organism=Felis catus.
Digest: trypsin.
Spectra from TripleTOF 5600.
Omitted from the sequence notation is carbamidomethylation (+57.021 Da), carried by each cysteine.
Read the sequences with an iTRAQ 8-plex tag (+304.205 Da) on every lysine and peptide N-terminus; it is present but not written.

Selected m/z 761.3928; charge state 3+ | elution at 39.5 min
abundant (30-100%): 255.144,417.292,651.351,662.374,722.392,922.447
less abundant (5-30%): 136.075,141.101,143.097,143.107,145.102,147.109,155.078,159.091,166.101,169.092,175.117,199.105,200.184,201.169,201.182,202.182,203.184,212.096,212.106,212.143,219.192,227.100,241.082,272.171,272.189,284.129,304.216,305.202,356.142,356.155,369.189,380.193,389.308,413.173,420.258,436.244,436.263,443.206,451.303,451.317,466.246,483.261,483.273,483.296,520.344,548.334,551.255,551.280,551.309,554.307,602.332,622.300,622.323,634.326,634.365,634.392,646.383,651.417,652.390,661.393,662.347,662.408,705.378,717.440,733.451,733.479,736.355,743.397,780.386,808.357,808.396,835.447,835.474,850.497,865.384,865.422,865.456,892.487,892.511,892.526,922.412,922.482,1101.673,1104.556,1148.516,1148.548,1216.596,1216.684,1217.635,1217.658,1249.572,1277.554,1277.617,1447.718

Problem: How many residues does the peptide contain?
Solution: The peptide is 19 residues long.

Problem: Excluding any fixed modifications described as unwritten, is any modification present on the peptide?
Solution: No.

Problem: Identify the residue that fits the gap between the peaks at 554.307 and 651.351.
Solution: Gap 97.044: proline (P), residue mass 97.053.

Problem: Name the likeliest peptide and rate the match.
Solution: MDAWGGPEELGLAPAPNPR - 0.99

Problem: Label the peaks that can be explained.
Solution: 651.351 = y6 | 255.144 = y2-NH3 | 722.392 = y7 | 922.447 = b6 | 551.280 = b2 | 808.396 = b4 | 1277.554 = b9 | 865.422 = b5 | 175.117 = y1 | 622.323 = b3 | 892.511 = y9 | 356.142 = int. PEE | 272.171 = y2 | 554.307 = y5 | 159.091 = Imm-W | 483.273 = y4 | 369.189 = y3-NH3 | 466.246 = y4-NH3 | 1148.548 = b8 | 835.474 = y8 | 380.193 = int. PAPN | 634.326 = y6-NH3 | 705.378 = y7-NH3

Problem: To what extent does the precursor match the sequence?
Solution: m/z calculated: 761.3895. Resulting error: +4.3 ppm.

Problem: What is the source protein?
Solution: Shisa N-terminal domain-containing protein (SHISA7, A0ABI7ZY68), residues 522 to 540.

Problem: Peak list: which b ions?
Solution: b2, b3, b4, b5, b6, b8 and b9.